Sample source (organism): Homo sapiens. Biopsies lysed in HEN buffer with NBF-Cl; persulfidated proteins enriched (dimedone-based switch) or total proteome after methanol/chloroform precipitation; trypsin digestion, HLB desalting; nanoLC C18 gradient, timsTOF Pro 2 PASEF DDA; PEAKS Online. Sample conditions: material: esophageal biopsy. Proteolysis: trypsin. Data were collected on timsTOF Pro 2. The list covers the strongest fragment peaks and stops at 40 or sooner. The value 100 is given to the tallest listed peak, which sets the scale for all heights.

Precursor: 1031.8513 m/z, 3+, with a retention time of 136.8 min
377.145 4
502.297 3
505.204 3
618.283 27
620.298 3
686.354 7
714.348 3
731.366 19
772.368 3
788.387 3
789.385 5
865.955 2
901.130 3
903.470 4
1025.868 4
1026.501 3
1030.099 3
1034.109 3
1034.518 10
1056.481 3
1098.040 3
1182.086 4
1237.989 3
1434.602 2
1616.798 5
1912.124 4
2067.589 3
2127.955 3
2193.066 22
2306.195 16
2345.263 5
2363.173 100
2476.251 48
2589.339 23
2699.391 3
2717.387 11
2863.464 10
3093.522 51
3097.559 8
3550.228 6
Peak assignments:
377.15 → b3+
502.30 → internal-FQLI
505.20 → b4+
618.28 → b5+
714.35 → b6-NH3+
731.37 → b6+
788.39 → b7+
1182.09 → y21++
1616.80 → y14+
2193.07 → y19+
2363.17 → y21+
2476.25 → y22+
2589.34 → y23+
2699.39 → y24-H2O+
2717.39 → y24+
3093.52 → prec+
Candidates, best first:
- NDFQLIGIQDGYLSLLQDSGEVREDLR - 90%
Mods: none; Monoisotopic mass: 3092.5415 Da; Precursor error: -3.0 ppm; Explained intensity: 74%; Bond coverage: 7 of 26; Protein: Eukaryotic translation initiation factor 5A-1 (EIF5A, P63241); Location: 87-113; Taxon: Homo sapiens; Order not fixed by the main ion series: N1-F3, Q9-L13, S14-R27